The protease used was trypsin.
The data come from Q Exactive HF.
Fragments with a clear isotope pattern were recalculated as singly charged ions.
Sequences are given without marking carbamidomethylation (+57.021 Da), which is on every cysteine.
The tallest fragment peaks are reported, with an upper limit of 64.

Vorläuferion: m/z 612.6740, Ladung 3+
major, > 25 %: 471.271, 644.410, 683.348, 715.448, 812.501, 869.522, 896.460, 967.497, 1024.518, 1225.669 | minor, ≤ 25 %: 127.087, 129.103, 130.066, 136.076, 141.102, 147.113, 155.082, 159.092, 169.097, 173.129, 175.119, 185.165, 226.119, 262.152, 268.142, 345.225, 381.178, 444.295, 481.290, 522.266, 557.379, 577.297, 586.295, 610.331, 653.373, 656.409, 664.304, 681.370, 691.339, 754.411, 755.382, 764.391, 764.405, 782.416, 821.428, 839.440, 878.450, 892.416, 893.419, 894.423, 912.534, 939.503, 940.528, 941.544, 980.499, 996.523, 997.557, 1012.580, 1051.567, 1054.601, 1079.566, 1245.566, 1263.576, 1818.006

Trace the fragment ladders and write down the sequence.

Precursor m/z 612.6740, charge 3+, neutral mass 1835.000 Da.

y ladder, starting at 19.018 for water plus a proton, read from the C-terminus:
y1 175.119: +156.101 = R
y3 345.225: +170.106 = a gap that fits A + V, or G + L/I (order open)
y4 444.295: +99.070 = V
y5 557.379: +113.084 = L/I
y6 644.410: +87.031 = S
y7 715.448: +71.038 = A
y8 812.501: +97.053 = P
y9 869.522: +57.021 = G
y? 1054.601: +185.079 = a gap that fits A + N, or G + Q (order open)
Taking the last y ion from MH+ leaves 781.41 = unidentified residues

b fragments, read from the N-terminus, starting with one proton (1.007):
b? 481.290: +480.283 = unidentified residues
b? 610.331: +129.041 = E
b? 681.370: +71.039 = A
b? 782.416: +101.046 = T
b? 839.440: +57.024 = G
b? 896.460: +57.020 = G
b? 967.497: +71.037 = A
b? 1024.518: +57.021 = G

What the steps support is <480.283>EATGGAGPASLV<170.106>R; they leave the rest open. I and L are not distinguished.

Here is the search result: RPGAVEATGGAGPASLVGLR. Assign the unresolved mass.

- RPGAV: calculated 480.281, observed 480.283
- GL: calculated 170.106, observed 170.106
Calculated mass 1835.001 Da; observed 1835.000 Da.

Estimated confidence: almost certain
Matched peaks:
175.119  y(1)
345.225  y(3)
444.295  y(4)
557.379  y(5)
644.410  y(6)
715.448  y(7)
812.501  y(8)
869.522  y(9)
1054.601  y(12)
481.290  b(5)
610.331  b(6)
681.370  b(7)
782.416  b(8)
839.440  b(9)
896.460  b(10)
967.497  b(11)
1024.518  b(12)
754.411  y(17)-18(2+)
764.405  b(8)-18
821.428  b(9)-18
878.450  b(10)-18
653.373  a(7)
939.503  a(11)
996.523  a(12)
127.087  int(PG-28)
141.102  int(PA-28)
155.082  int(PG)
169.097  int(PA)
226.119  int(PGA)